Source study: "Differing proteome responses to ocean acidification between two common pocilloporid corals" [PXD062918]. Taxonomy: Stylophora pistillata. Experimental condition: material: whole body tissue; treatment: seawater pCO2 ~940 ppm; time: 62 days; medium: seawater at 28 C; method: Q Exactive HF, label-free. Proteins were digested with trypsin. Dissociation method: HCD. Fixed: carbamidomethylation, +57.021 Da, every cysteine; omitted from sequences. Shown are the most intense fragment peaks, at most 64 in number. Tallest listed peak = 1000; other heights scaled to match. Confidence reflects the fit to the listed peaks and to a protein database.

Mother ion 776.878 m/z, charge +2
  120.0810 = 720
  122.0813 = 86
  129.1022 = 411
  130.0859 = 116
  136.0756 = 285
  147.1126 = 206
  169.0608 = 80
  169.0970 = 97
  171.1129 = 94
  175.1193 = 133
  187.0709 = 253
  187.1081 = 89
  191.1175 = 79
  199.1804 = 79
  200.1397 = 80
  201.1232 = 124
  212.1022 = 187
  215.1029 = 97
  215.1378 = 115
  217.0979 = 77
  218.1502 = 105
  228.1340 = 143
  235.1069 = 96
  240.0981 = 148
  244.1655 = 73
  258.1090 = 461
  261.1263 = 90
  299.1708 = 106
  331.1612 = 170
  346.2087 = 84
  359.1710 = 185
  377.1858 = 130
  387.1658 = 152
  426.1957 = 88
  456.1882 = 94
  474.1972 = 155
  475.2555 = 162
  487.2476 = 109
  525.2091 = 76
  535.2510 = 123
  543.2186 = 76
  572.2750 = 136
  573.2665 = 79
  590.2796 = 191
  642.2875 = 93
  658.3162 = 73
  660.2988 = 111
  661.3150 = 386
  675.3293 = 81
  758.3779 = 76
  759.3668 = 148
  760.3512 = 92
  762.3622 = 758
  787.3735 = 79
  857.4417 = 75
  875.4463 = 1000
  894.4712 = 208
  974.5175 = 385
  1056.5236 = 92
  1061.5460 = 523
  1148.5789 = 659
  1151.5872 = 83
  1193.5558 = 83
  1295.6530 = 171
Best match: EGAFSSVLTADEQAK (secure)
Mods: none
Molecular formula: C66H105N17O26
Cleavages seen: 13 of 14
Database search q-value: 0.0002
Taxon: Stylophora pistillata
Stretches of unproven order: E1-G2
Fragment assignments:
  120.0810 = 720 "imm(F)"
  122.0813 = 86 "none"
  129.1022 = 411 "y1-H2O"
  130.0859 = 116 "y1-NH3"
  136.0756 = 285 "none"
  147.1126 = 206 "y1"
  169.0608 = 80 "b2-H2O"
  169.0970 = 97 "internal-SV-H2O"
  171.1129 = 94 "none"
  175.1193 = 133 "none"
  187.0709 = 253 "b2"
  187.1081 = 89 "internal-SV"
  191.1175 = 79 "none"
  199.1804 = 79 "none"
  200.1397 = 80 "y2-H2O"
  201.1232 = 124 "y2-NH3"
  212.1022 = 187 "none"
  215.1029 = 97 "none"
  215.1378 = 115 "internal-LT"
  217.0979 = 77 "internal-FS-H2O"
  218.1502 = 105 "y2"
  228.1340 = 143 "none"
  235.1069 = 96 "internal-FS"
  240.0981 = 148 "b3-H2O"
  244.1655 = 73 "none"
  258.1090 = 461 "b3"
  261.1263 = 90 "none"
  299.1708 = 106 "none"
  331.1612 = 170 "none"
  346.2087 = 84 "y3"
  359.1710 = 185 "none"
  377.1858 = 130 "none"
  387.1658 = 152 "b4-H2O"
  426.1957 = 88 "none"
  456.1882 = 94 "none"
  474.1972 = 155 "b5-H2O"
  475.2555 = 162 "y4"
  487.2476 = 109 "none"
  525.2091 = 76 "none"
  535.2510 = 123 "none"
  543.2186 = 76 "none"
  572.2750 = 136 "none"
  573.2665 = 79 "none"
  590.2796 = 191 "y5"
  642.2875 = 93 "none"
  658.3162 = 73 "none"
  660.2988 = 111 "b7-H2O"
  661.3150 = 386 "y6"
  675.3293 = 81 "y13-NH3++"
  758.3779 = 76 "none"
  759.3668 = 148 "none"
  760.3512 = 92 "none"
  762.3622 = 758 "y7"
  787.3735 = 79 "none"
  857.4417 = 75 "y8-H2O"
  875.4463 = 1000 "y8"
  894.4712 = 208 "none"
  974.5175 = 385 "y9"
  1056.5236 = 92 "none"
  1061.5460 = 523 "y10"
  1148.5789 = 659 "y11"
  1151.5872 = 83 "none"
  1193.5558 = 83 "none"
  1295.6530 = 171 "y12"